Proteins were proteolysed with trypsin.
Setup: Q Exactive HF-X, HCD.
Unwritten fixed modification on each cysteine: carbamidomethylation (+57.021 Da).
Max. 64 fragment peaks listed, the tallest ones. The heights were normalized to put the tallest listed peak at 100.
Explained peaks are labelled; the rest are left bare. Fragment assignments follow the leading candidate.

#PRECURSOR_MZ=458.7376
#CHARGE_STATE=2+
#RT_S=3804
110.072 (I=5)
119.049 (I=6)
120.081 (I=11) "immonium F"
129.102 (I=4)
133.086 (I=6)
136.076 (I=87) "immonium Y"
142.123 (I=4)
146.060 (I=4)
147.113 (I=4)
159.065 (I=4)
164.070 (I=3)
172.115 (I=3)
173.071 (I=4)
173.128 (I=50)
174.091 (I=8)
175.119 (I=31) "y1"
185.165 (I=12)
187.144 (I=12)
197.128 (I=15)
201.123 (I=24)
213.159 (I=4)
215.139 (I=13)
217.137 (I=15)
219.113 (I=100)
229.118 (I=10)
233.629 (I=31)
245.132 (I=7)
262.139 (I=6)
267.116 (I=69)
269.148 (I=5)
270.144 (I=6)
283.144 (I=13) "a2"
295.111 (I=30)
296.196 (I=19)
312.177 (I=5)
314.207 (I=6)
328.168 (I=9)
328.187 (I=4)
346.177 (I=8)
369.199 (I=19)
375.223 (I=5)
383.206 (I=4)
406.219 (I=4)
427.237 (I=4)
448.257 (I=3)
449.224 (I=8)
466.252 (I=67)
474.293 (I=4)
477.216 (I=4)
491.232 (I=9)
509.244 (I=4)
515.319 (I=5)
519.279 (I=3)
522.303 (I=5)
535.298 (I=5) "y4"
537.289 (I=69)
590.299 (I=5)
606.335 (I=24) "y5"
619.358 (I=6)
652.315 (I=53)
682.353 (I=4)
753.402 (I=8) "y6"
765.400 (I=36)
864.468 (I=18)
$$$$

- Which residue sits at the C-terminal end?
  That is arginine (R).

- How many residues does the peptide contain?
  7 residues.

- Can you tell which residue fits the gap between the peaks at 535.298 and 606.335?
  Here the gap is 71.037, a match for alanine (A) with its residue mass of 71.037.

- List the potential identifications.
  YFANFVR
Probability correct: 98%

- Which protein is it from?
  D-arabinono-1,4-lactone oxidase (A0A0F7SXS5), residues 410 to 416.

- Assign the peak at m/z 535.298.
  m/z 535.298 = y4; the last 4 residues (NFVR), charge 1+.

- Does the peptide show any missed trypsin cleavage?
  Zero missed sites.